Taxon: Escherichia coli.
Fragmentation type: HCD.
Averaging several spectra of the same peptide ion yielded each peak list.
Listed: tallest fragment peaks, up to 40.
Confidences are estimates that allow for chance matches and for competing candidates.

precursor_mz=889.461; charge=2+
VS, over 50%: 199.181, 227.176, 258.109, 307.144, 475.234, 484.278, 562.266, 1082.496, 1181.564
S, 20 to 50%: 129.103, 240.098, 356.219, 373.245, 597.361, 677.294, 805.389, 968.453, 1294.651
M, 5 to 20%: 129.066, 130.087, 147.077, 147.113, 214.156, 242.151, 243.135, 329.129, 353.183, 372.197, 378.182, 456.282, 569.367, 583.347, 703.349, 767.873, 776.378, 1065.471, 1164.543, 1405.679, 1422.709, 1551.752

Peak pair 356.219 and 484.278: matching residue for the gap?
With a residue mass of 128.059, glutamine (Q) matches the gap of 128.059.

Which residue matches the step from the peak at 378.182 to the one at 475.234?
Measured gap 97.052 versus residue mass 97.053: a match to proline (P).

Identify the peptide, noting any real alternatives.
- LLEQIVNYKDSPAC[Carbamidomethyl]K [99%]

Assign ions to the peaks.
129.103 → y1-H2O
130.087 → y1-NH3
147.113 → y1
199.181 → a2
214.156 → int(QI-CO)
227.176 → b2
240.098 → int(EQ-H2O)
242.151 → int(QI)
243.135 → int(LE)
258.109 → int(EQ)
307.144 → y2
329.129 → int(PAC[Carbamidomethyl])
356.219 → b3
378.182 → y3
456.282 → a4
475.234 → y4
484.278 → b4
562.266 → y5
569.367 → a5
597.361 → b5
677.294 → y6
703.349 → y12-NH3++
767.873 → y13-NH3++
776.378 → y13++
805.389 → y7
968.453 → y8
1065.471 → y9-NH3
1082.496 → y9
1164.543 → y10-NH3
1181.564 → y10
1294.651 → y11
1405.679 → y12-NH3
1422.709 → y12
1551.752 → y13

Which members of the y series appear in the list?
y1, y2, y3, y4, y5, y6, y7, y8, y9, y10, y11, y12 and y13.

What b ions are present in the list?
b2, b3, b4 and b5.